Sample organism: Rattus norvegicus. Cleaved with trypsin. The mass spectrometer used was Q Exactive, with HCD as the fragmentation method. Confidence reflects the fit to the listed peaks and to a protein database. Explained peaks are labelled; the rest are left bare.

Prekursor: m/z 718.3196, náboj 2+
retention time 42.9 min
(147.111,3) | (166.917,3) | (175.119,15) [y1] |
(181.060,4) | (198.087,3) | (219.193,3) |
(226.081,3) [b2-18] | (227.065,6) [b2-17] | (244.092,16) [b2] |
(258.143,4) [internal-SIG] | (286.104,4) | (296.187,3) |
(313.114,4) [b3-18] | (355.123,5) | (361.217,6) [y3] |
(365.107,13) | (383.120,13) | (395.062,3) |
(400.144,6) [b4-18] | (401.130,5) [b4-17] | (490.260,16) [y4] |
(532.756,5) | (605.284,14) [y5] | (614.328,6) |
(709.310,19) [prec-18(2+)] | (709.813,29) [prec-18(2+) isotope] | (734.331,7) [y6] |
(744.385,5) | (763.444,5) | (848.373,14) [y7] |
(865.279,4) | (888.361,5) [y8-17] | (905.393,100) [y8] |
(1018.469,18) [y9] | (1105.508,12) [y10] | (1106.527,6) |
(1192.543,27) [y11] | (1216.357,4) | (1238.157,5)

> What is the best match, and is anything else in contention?
QDSSIGNEDESVR
Est. probability: 99%
Could also be: none found

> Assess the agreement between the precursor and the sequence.
m/z calculated: 718.3184. Resulting error: +1.6 ppm.

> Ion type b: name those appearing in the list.
b2.

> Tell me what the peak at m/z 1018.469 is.
That peak, m/z 1018.469, is y9: the last 9 residues (IGNEDESVR), charge 1+.

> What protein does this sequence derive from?
Gem-associated protein 5 (Gemin5, D3ZGD0), residues 755 to 767.